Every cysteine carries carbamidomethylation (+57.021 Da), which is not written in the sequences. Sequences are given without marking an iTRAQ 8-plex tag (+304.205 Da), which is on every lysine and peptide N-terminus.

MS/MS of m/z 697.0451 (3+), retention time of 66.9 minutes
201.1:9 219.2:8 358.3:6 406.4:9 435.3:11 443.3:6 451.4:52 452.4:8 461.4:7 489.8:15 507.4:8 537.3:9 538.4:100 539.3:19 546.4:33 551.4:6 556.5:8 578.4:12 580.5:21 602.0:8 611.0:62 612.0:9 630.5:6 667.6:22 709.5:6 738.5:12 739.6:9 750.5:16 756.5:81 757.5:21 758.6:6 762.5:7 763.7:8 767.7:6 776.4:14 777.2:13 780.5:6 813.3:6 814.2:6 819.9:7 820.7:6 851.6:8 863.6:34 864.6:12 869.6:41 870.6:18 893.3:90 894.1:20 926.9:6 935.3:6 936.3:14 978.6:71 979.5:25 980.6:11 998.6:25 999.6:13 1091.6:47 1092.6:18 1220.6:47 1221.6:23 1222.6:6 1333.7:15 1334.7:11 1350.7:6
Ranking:
- TTAGDIDIELW[Dioxidation]SK (90%)
Mods: dioxidation on W11; Explained intensity: 75%; Bond coverage: 11 of 12; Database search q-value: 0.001; Protein match: Spliceosome-associated protein CWC27 homolog (Cwc27, Q5XIB2); Residues: 19-31
Marked peaks:
y1+ 451.4
y2+ 538.4
y3+ 756.5
y4+ 869.6
y4++ 435.3
y5+ 998.6
y6++ 556.5
b1+ 406.4
b2+ 507.4
b3+ 578.4
b5+ 750.5
b6+ 863.6
b7+ 978.6
b7++ 489.8
b8+ 1091.6
b8++ 546.4
b9+ 1220.6
b9++ 611.0
b10+ 1333.7
b10++ 667.6
b11++ 776.4
b12++ 819.9
y3-H2O+ 738.5
y4-H2O+ 851.6
b8-H2O++ 537.3
b9-H2O++ 602.0
b11-H2O++ 767.7
y1+ M+1 452.4
y2+ M+1 539.3
y3+ M+1 757.5
b6+ M+1 864.6
y4+ M+1 870.6
b7+ M+1 979.5
y5+ M+1 999.6
b8+ M+1 1092.6
b9+ M+1 1221.6
b10+ M+1 1334.7

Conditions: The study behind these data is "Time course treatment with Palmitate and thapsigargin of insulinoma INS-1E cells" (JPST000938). In terms of species, the sample is from Rattus rattus. Conditions of this sample: material: INS-1E insulinoma cells; strain: INS-1E. Digested with trypsin. Note that the data were acquired on LTQ Orbitrap Velos with CID fragmentation. The fragment scans are low resolution (about ±0.5 m/z).